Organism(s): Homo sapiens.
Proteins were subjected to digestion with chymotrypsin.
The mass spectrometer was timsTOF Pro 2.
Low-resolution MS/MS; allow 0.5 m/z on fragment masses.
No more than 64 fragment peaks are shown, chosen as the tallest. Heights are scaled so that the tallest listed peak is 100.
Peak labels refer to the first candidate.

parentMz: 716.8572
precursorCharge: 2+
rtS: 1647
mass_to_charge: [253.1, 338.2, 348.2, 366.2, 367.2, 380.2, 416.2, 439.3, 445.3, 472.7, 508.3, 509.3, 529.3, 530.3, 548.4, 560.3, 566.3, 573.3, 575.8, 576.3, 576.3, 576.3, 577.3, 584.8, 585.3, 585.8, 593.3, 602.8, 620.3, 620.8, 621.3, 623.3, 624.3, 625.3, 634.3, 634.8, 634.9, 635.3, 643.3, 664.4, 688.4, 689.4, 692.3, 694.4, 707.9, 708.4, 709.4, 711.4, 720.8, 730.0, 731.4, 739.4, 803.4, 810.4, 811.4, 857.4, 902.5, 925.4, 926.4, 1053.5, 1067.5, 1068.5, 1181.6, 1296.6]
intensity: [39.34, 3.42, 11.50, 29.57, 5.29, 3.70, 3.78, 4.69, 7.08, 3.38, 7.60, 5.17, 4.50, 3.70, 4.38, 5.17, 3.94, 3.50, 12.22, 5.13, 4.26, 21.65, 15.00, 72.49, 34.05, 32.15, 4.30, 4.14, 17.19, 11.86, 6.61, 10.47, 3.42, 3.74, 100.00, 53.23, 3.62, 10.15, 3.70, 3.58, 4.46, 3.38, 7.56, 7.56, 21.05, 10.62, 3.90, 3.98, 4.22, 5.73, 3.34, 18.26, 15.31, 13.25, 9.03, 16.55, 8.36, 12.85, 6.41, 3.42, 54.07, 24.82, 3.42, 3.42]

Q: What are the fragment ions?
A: 380.2 (y3 +DVF), 508.3 (y4 +K), 623.3 (y5 +D), 694.4 (y6 +A), 857.4 (y7 +Y), 1067.5 (y9 +PI), 253.1 (b2 +HD), 366.2 (b3 +I), 576.3 (b5 +PI), 739.4 (b6 +Y), 810.4 (b7 +A), 925.4 (b8 +D), 1053.5 (b9 +K), 584.8 (b10^2 +D), 634.3 (b11^2 +V), 348.2 (b3-18), 445.3 (b4-18), 575.8 (b10-18^2), 338.2 (a3), 548.4 (a5), 711.4 (a6), 707.9 (precursor-18^2), 367.2 (b3 13C), 624.3 (y5 13C), 926.4 (b8 13C), 1068.5 (y9 13C)

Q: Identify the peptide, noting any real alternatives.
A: HDIPIYADKDVF
Probability: 99%

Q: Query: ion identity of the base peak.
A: The peak at m/z 634.3 is b11^2: the first 11 residues (HDIPIYADKDV), charge 2+.

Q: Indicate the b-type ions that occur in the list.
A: b2, b3, b5, b6, b7, b8, b9, b10 and b11.